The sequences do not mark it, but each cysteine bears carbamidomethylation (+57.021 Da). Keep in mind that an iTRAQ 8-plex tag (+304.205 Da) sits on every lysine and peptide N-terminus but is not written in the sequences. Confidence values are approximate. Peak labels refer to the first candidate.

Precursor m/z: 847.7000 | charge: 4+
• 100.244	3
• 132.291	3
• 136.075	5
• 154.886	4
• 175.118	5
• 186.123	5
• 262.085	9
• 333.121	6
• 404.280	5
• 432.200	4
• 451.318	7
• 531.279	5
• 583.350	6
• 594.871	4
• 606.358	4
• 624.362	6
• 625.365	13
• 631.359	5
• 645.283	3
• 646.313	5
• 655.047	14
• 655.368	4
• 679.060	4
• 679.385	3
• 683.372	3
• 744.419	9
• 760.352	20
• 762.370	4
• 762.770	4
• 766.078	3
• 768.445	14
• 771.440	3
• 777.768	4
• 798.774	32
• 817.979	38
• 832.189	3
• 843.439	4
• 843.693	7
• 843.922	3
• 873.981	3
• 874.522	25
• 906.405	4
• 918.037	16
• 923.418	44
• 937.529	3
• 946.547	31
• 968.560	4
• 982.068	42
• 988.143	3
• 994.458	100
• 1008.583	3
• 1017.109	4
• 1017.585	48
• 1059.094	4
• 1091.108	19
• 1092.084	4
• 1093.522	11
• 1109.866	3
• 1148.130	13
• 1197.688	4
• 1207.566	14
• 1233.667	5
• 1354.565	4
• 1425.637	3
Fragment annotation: 136.075: immonium Y, 175.118: y(1), 262.085: int. M[Oxidation]N, 333.121: int. AM[Oxidation]N, 404.280: b(1), 594.871: b(8) 2+, 606.358: b(3)-H2O, 624.362: b(3), 646.313: y(5), 760.352: y(6), 768.445: b(11) 2+, 817.979: b(12) 2+, 843.439: precursor-NH3 4+, 843.693: precursor-NH3 4+ M+1, 874.522: b(13) 2+, 918.037: b(14) 2+, 923.418: y(7), 946.547: b(15) 2+, 982.068: b(16) 2+, 994.458: y(8), 1008.583: b(17)-H2O 2+, 1017.585: b(17) 2+, 1091.108: b(18) 2+, 1093.522: y(9), 1148.130: b(19) 2+, 1207.566: y(10), 1425.637: y(12)
Candidates, best first: {"VGYPVLVRPSYVLSGAAM[Oxidation]NVAYNDDQLR": "99%"}
Molecular formula: C144[13C]7H239N40[15N]O45S
Monoisotopic mass: 3386.7600 Da
Error: +3.2 ppm
Matched intensity: 72%
Backbone bonds with an ion: 17 of 27
Protein match: Carbamoyl phosphate synthase arginine-specific large chain (PHATRDRAFT_24195, B7GEG8)
Location: 1075-1102
Organism: Phaeodactylum tricornutum

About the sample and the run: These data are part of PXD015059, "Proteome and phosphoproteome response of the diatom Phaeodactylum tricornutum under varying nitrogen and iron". Sampled organism(s): Phaeodactylum tricornutum. Sample details: material: cells. Cleaved with trypsin. Note that the instrument was LTQ Orbitrap Velos.